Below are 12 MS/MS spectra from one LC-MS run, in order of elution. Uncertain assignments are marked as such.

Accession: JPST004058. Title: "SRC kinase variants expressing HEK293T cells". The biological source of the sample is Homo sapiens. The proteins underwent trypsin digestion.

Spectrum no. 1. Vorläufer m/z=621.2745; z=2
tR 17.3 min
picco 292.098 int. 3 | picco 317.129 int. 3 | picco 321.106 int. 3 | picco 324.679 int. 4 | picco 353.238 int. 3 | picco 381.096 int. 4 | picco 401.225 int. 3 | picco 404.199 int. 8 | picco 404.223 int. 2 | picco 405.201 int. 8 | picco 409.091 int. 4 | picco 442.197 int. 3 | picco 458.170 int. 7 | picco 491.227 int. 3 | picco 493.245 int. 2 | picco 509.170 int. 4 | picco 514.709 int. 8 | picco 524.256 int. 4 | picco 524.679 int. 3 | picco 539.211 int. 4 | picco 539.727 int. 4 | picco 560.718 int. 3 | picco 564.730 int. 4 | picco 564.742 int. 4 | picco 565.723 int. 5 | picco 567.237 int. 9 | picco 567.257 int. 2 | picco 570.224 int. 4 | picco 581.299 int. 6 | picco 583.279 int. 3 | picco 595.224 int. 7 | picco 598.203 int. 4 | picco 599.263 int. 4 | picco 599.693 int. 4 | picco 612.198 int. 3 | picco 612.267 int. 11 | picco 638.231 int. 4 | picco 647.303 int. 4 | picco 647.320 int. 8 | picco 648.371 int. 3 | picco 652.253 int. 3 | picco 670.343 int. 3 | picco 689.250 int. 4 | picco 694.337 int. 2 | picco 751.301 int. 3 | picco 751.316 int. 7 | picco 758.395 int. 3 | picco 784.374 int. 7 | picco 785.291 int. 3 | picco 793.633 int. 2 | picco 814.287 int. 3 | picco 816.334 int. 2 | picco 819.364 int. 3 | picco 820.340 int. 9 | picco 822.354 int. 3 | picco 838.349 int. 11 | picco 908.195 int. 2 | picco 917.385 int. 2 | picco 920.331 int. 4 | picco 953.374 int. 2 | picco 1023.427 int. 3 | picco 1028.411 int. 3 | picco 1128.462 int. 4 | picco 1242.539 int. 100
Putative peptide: LTY(ph)HGVSPC(cam)K (confidence 99%)
PTMs: phosphorylation on Y3 and carbamidomethylation on C9; Formula: C51H81N14O18PS; Taxon: Homo sapiens
Labelled peaks:
b7	838.349
parent-H2O^2+	612.267
b7-H2O	820.340
y6	647.320
y3	404.199
b6	751.316
b3	458.170
b4	595.224
y7	784.374
y9^2+	564.730
b9-H2O^2+	539.211
y9	1128.462
b5	652.253
y4	491.227
b8-H2O	917.385

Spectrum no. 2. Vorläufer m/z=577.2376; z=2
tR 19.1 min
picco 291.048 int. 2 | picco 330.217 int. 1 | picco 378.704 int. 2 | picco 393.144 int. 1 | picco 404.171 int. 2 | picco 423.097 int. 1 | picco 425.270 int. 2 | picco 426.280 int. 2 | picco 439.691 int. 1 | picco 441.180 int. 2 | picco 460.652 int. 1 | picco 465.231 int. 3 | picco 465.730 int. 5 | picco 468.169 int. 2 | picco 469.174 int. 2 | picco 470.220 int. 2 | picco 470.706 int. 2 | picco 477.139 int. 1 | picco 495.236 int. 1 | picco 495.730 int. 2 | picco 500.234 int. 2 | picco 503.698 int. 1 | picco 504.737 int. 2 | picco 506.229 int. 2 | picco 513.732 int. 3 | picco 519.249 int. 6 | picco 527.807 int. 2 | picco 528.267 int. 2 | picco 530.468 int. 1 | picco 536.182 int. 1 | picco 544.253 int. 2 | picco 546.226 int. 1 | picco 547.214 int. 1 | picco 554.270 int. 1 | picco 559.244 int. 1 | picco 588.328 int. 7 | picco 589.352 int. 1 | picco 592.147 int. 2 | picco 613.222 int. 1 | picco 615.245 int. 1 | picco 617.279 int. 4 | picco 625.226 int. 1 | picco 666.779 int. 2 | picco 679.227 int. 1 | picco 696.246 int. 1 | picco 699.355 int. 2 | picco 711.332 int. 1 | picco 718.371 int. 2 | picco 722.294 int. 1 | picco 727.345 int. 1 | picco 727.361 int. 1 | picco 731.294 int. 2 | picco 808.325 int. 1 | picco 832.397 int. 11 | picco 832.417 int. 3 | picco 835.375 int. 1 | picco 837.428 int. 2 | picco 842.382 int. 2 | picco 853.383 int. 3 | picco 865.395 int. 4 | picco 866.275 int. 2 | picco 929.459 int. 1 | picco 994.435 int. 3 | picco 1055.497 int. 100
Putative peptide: GS(ph)PDEYHLR (confidence 90%)
PTMs: phosphorylation on S2; Formula: C46H69N14O19P; Taxon: Homo sapiens
Labelled peaks:
y6	832.397
y4	588.328
y7^2+	465.231
y3	425.270
y5-H2O	699.355
b5-H3PO4	468.169
b7	866.275
y7	929.459

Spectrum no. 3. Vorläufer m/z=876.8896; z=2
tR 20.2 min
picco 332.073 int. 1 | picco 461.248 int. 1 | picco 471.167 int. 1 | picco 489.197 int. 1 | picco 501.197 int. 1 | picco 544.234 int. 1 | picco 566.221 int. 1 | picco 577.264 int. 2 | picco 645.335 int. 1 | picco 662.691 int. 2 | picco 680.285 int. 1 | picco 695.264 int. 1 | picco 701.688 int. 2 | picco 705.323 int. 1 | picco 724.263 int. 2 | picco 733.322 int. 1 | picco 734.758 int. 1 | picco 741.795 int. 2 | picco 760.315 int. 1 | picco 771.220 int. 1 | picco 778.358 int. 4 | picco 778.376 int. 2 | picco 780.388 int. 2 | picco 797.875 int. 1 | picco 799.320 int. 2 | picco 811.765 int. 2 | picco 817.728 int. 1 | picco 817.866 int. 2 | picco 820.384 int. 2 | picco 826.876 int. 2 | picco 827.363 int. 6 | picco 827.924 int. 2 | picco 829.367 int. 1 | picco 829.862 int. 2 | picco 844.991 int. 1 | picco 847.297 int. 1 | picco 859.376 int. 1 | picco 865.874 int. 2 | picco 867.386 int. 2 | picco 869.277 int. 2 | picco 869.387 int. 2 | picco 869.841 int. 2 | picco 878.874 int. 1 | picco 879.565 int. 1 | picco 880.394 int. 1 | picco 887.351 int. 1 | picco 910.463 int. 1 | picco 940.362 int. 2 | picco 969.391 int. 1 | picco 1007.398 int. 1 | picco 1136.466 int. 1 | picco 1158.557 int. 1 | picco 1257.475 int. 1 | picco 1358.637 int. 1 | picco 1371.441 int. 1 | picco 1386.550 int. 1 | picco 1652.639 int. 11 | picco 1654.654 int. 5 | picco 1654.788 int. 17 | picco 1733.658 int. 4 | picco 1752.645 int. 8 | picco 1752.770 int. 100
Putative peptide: ARS(ph)AEEPWTQNQQK (confidence 90%)
PTMs: phosphorylation on S3; Formula: C70H110N23O28P; Taxon: Homo sapiens
Labelled peaks:
parent	1752.770
b6	724.263
y11	1358.637
y5	645.335
y9	1158.557
b8	1007.398

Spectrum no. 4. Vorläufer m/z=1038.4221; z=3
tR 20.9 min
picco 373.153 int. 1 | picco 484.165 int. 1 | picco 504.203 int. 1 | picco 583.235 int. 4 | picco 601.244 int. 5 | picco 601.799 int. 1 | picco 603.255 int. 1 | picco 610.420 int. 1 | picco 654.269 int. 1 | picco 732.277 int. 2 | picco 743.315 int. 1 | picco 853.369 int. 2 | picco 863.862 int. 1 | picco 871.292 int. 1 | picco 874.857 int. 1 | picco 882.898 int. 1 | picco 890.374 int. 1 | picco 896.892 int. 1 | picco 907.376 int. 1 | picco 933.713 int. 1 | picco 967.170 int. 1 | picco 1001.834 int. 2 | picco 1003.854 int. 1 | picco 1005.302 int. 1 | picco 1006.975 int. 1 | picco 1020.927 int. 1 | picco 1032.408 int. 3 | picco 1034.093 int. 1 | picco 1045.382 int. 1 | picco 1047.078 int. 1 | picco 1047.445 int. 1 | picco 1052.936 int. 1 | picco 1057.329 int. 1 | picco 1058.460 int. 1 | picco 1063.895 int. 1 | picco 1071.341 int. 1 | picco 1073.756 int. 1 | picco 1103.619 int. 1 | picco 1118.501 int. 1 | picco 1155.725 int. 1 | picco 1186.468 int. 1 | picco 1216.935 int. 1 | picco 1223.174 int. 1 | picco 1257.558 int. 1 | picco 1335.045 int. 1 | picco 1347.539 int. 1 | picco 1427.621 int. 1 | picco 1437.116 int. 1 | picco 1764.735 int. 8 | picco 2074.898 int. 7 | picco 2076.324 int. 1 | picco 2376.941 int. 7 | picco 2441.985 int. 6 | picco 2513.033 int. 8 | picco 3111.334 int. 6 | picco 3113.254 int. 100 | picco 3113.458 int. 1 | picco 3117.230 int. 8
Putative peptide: EDAEGVAAEEEQEGDSGEQETGAT(ph)DARPR (confidence 20%); or EDAEGVAAEEEQEGDS(ph)GEQETGATDARPR (confidence 20%); or EDAEGVAAEEEQEGDSGEQET(ph)GATDARPR (confidence 15%)
The peaks do not settle the modification site.
Labelled peaks for the first candidate:
parent	3113.254
y23	2513.033
y22	2441.985
b6	601.244
b6-H2O	583.235
parent-H2O^3+	1032.408
b7-H2O	654.269
b5-H2O	484.165
y24-H3PO4^2+	1257.558
y25^2+	1335.045
b8	743.315
y16^2+	863.862

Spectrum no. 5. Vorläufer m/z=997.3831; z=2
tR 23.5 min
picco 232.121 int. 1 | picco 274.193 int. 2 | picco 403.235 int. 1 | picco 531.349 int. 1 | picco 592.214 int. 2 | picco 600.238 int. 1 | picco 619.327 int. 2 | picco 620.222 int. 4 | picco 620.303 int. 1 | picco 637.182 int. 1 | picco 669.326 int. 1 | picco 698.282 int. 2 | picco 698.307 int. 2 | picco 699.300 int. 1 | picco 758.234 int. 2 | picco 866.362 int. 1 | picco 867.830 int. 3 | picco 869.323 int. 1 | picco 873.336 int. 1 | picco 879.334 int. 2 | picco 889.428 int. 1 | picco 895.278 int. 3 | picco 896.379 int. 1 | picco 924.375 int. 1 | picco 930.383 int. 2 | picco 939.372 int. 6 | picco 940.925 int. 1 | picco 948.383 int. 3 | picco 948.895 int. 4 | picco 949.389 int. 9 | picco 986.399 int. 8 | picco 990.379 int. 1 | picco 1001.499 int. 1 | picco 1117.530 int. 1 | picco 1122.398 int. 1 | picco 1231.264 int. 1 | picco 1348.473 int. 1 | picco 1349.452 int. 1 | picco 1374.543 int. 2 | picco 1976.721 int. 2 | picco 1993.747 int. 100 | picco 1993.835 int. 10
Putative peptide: C(cam)VAC(cam)EC(cam)DLGGSSS(ph)GAEVR (confidence 65%); or C(cam)VAC(cam)EC(cam)DLGGSS(ph)SGAEVR (confidence 15%); or C(cam)VAC(cam)EC(cam)DLGGS(ph)SSGAEVR (confidence 10%)
The peaks do not settle the modification site.
Taxon: Homo sapiens
Labelled peaks for the first candidate:
parent	1993.747
y10	986.399
b5	620.222
y16^2+	867.830
b7	895.278
parent-H3PO4^2+	948.383
y2	274.193
y6	698.282
y13	1374.543
y11-H3PO4	1001.499
b10	1122.398
y3	403.235

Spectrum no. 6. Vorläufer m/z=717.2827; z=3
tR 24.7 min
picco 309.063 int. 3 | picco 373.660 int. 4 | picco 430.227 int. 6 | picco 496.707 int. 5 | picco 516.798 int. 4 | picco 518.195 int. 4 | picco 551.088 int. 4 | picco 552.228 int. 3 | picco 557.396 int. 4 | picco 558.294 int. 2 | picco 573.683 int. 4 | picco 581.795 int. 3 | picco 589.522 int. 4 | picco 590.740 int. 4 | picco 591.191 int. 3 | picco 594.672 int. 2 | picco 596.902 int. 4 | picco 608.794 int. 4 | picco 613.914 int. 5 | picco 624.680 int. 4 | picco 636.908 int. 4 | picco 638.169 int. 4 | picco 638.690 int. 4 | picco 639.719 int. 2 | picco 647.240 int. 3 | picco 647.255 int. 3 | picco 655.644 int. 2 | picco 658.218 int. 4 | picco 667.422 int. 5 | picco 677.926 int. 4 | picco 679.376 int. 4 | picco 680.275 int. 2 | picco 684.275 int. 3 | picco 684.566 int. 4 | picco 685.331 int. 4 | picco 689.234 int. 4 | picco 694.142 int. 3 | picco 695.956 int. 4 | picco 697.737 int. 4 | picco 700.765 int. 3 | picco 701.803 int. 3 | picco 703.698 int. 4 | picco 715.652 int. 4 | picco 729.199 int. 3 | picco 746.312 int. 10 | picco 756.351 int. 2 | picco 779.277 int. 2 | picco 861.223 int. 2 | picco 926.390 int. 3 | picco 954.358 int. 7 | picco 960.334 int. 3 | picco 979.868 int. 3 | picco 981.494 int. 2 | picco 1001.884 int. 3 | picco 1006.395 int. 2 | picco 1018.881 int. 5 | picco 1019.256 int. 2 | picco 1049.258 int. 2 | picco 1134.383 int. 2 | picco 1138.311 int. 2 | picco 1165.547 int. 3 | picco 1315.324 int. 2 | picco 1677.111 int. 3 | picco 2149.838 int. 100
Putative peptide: LEY(ph)NY(ph)NSHNVYIM(ox)ADK (confidence 80%)
Labelled peaks:
parent	2149.838
y14^2+	954.358
y15^2+	1018.881
b10^2+	697.737
b10-NH3^2+	689.234
b8^2+	591.191
b11^2+	779.277
y6	756.351

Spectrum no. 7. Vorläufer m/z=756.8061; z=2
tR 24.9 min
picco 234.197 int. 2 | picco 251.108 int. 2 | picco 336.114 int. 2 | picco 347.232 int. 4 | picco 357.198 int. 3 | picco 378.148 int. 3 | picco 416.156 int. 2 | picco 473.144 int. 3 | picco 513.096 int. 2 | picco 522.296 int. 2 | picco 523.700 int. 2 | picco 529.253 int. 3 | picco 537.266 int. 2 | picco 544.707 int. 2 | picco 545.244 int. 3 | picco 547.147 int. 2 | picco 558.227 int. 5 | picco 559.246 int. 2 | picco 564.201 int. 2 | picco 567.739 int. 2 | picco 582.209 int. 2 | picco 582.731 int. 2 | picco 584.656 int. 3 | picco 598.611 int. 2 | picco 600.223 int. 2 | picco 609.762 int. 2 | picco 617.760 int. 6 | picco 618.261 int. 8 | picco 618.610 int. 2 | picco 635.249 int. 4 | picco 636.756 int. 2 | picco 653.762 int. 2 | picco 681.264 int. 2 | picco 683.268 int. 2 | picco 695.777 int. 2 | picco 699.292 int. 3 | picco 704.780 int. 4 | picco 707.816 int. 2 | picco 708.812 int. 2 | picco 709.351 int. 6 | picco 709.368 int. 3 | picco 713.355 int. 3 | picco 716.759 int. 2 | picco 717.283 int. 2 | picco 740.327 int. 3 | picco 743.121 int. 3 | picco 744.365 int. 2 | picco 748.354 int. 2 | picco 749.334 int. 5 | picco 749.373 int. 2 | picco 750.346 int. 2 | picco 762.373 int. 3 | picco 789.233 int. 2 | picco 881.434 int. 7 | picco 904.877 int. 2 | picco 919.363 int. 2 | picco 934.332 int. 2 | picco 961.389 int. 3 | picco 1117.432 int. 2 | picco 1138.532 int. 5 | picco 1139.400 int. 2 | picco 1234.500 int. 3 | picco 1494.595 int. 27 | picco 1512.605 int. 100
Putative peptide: DYTQY(ph)YDHISK (confidence 85%)
PTMs: phosphorylation on Y5; Formula: C65H90N15O25P; Taxon: Homo sapiens
Labelled peaks:
parent	1512.605
y9^2+ isotope	618.261
y9^2+	617.760
y8-H2O^2+	558.227
y3	347.232
y9	1234.500
y10^2+	699.292
y6	762.373
y6-H2O	744.365
parent-H3PO4^2+	707.816
a2	251.108

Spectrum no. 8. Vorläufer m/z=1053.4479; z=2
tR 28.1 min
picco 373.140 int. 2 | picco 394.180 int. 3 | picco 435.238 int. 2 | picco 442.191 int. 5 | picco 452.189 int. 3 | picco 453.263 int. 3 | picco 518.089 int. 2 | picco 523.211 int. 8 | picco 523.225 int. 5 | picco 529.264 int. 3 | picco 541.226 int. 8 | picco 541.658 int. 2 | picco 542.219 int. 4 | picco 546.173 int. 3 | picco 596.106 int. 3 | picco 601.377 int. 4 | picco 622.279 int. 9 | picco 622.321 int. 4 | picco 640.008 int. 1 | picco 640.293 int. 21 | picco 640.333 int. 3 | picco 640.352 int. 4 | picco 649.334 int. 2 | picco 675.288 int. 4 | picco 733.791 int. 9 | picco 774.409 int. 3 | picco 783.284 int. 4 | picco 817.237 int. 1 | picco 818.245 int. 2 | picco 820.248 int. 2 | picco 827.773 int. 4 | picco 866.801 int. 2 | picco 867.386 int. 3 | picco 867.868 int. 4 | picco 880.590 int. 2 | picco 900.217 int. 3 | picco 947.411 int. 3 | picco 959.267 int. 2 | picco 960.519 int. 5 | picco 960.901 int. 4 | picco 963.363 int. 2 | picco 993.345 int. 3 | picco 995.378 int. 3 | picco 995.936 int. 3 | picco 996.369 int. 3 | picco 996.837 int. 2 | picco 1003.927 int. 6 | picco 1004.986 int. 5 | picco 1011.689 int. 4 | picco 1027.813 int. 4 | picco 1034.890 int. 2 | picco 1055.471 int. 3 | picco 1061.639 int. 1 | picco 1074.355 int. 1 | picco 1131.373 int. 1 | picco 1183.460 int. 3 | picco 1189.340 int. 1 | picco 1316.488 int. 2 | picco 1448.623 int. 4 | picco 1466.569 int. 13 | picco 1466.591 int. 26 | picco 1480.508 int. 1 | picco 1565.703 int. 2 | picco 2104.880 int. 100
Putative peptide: EDQPAVPGETQGDSY(ph)FTGK (confidence 35%); or EDQPAVPGETQGDS(ph)YFTGK (confidence 10%); or EDQPAVPGETQGDSYFT(ph)GK (confidence 5%); or EDQPAVPGET(ph)QGDSYFTGK (confidence 5%)
The peaks do not settle the modification site.
Labelled peaks for the first candidate:
y13	1466.591
b6	640.293
b6-H2O	622.279
y13^2+	733.791
b5	541.226
b5-H2O	523.211
y10	1183.460
y16^2+	867.386
b3	373.140

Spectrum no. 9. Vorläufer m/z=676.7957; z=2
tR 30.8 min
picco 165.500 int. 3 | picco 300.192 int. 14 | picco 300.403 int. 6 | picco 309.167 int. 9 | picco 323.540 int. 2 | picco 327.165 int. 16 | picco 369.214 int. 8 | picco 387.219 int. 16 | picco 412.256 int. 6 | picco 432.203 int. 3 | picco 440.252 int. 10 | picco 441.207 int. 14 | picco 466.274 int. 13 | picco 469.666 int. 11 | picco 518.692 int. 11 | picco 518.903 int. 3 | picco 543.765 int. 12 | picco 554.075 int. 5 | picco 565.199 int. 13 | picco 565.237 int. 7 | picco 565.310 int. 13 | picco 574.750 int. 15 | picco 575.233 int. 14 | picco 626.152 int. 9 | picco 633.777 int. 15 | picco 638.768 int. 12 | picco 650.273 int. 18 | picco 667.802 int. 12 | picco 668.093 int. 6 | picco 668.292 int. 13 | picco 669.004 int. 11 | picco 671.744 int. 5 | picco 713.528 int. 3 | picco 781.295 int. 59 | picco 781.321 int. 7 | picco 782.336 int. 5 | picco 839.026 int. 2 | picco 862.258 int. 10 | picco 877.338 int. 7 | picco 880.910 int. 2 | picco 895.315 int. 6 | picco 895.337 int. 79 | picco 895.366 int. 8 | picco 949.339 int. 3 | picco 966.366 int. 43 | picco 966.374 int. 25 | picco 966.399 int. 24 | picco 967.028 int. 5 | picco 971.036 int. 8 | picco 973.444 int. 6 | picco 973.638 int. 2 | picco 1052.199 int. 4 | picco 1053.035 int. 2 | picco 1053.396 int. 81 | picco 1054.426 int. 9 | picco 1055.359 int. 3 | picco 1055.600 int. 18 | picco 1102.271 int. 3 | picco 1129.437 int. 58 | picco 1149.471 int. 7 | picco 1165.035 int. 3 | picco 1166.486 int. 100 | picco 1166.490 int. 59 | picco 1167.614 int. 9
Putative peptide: SVLSANSEY(ph)FR (confidence 99%)
PTMs: phosphorylation on Y9; Formula: C56H86N15O22P; Taxon: Homo sapiens
Labelled peaks:
y9	1166.486
y8	1053.396
y6	895.337
y5	781.295
y7	966.374
b4	387.219
y9-H2O^2+	574.750
y9-NH3^2+	575.233
b3	300.192
parent-NH3^2+	668.292
parent-H2O^2+	667.802
y8-NH3^2+	518.692
b5-H2O	440.252
b4-H2O	369.214
y9-NH3	1149.471
y6-H2O	877.338
y7-NH3	949.339

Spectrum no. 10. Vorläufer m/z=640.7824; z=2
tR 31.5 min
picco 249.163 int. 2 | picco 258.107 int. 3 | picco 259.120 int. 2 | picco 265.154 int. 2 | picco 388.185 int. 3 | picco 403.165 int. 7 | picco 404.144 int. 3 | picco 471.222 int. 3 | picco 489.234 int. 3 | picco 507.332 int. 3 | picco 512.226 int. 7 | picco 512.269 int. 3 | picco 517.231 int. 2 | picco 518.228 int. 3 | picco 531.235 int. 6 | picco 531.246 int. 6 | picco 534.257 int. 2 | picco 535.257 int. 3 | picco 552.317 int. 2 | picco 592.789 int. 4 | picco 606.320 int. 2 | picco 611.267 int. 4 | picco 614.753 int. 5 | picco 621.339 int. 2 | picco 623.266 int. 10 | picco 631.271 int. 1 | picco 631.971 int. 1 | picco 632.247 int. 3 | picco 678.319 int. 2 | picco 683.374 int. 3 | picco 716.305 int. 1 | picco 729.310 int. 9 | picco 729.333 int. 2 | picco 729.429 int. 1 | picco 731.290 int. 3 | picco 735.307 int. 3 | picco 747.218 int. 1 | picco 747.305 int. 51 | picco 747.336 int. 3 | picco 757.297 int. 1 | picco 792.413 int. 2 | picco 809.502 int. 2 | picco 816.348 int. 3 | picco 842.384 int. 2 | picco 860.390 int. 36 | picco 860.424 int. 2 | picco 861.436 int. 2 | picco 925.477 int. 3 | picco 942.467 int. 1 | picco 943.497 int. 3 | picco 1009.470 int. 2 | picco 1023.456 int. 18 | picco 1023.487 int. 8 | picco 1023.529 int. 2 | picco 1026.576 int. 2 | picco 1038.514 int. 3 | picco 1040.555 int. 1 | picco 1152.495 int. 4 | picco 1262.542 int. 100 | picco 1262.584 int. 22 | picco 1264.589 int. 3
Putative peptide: QEYLDTLY(ph)R (confidence 99%)
PTMs: phosphorylation on Y8; Formula: C54H82N13O21P; Taxon: Homo sapiens
Labelled peaks:
y5	747.305
y6	860.390
y7	1023.456
y5-H2O	729.310
b3-H2O	403.165
y7^2+	512.226
y3	531.235
y8	1152.495
b2	258.107
b5-NH3	632.247
b3-NH3	404.144
b4	534.257
y6-H2O	842.384
b4-NH3	517.231
b5-H2O	631.271

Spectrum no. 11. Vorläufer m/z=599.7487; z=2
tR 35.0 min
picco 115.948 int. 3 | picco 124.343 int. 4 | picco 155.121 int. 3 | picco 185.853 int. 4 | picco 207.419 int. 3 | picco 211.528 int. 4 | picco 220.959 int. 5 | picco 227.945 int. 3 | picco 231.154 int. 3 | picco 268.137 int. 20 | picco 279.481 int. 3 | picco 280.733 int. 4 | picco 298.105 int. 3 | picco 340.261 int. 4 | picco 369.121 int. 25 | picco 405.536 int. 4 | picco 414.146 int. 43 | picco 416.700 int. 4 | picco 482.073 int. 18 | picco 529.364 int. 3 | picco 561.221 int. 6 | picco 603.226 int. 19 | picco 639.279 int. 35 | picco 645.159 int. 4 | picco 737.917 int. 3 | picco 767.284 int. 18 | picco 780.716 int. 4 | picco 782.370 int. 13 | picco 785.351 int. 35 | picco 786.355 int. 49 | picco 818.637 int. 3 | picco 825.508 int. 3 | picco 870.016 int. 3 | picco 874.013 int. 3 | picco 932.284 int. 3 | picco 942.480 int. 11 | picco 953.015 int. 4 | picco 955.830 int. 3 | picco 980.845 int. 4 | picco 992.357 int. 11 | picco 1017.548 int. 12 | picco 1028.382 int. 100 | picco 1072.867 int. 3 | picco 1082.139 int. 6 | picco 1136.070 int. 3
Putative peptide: GIY(ph)FADMSSK (confidence 85%)
PTMs: phosphorylation on Y3; Formula: C50H76N11O19PS; Taxon: Homo sapiens
Labelled peaks:
y8	1028.382
b3	414.146
y7	785.351
b4	561.221

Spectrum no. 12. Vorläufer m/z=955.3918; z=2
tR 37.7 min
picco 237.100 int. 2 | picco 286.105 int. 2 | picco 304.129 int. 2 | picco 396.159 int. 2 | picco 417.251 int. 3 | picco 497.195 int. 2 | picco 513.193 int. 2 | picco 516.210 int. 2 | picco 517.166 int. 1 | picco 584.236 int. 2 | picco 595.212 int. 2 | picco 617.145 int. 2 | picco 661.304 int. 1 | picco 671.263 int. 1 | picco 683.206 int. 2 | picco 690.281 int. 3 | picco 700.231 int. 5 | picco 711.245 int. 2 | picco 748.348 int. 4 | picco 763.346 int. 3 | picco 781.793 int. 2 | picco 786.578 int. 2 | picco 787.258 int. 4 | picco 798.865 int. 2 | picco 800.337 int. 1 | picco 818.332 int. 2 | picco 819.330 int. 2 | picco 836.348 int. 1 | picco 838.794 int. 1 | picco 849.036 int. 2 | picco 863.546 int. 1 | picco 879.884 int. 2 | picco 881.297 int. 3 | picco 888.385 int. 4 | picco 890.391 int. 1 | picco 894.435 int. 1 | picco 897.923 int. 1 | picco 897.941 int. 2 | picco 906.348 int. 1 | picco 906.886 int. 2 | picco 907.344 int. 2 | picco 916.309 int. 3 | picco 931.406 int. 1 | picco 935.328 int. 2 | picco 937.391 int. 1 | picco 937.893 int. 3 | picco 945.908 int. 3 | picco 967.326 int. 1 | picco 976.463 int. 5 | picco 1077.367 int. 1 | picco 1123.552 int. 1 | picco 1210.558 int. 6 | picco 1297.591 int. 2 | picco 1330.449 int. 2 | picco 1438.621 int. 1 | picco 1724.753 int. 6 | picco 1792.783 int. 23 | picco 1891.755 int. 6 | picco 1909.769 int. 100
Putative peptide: TDASS(ph)ASSFLDSDELER (confidence 35%); or TDAS(ph)SASSFLDSDELER (confidence 30%); or T(ph)DASSASSFLDSDELER (confidence 20%)
The peaks do not settle the modification site.
Taxon: Homo sapiens
Labelled peaks for the first candidate:
parent	1909.769
y10	1210.558
y8	976.463
b7	700.231
b8	787.258
y6	748.348
b9-H2O	916.309
y3	417.251
y11	1297.591
b9-H3PO4	836.348
y5	661.304